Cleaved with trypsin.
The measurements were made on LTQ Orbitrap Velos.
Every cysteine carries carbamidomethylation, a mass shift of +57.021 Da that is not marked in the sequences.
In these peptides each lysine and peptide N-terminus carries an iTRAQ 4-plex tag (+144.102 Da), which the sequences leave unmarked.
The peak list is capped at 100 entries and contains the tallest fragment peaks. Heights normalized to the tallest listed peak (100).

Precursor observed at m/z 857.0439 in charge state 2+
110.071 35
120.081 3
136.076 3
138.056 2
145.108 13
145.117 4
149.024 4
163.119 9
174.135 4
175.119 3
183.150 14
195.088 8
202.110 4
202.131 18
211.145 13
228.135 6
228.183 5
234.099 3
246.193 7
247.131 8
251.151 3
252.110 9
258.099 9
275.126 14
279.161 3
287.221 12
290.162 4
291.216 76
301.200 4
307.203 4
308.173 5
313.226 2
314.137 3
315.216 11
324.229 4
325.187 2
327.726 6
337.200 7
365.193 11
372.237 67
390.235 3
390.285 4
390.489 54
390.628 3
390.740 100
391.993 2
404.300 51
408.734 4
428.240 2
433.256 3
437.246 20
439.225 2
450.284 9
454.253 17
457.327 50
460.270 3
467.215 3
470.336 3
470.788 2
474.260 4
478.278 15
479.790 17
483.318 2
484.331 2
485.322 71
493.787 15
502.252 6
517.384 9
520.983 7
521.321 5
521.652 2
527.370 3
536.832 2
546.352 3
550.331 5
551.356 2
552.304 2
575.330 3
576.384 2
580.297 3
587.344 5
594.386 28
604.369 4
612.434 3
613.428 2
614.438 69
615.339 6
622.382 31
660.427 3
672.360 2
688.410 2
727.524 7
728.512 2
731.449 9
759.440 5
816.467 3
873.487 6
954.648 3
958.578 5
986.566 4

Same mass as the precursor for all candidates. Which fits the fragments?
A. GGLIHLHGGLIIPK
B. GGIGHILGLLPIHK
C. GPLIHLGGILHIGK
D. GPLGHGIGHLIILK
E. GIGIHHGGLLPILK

E, peptide GIGIHHGGLLPILK. Matching b and y ions: 11 for A, 3 for B, 2 for C, 4 for D and 19 for E.

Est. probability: 0.99
Matched peaks:
m/z 110.071: immonium H
m/z 174.135: a1
m/z 183.150: internal LP-CO
m/z 195.088: internal HG
m/z 202.131: b1
m/z 211.145: internal LP
m/z 228.135: internal GGL
m/z 247.131: internal HH-CO
m/z 251.151: internal IH
m/z 252.110: internal HGG
m/z 275.126: internal HH
m/z 287.221: a2
m/z 291.216: y1
m/z 308.173: internal GIH
m/z 315.216: b2
m/z 324.229: internal LLP
m/z 365.193: internal HGGL
m/z 372.237: b3
m/z 404.300: y2
m/z 408.734: b7^2
m/z 428.240: b8-H2O^2
m/z 437.246: b8^2
m/z 457.327: a4
m/z 485.322: b4
m/z 493.787: b9^2
m/z 517.384: y3
m/z 550.331: b10^2
m/z 594.386: a5
m/z 604.369: b5-H2O
m/z 614.438: y4
m/z 622.382: b5
m/z 727.524: y5
m/z 731.449: a6
m/z 759.440: b6
m/z 816.467: b7
m/z 873.487: b8
m/z 954.648: y8
m/z 958.578: a9
m/z 986.566: b9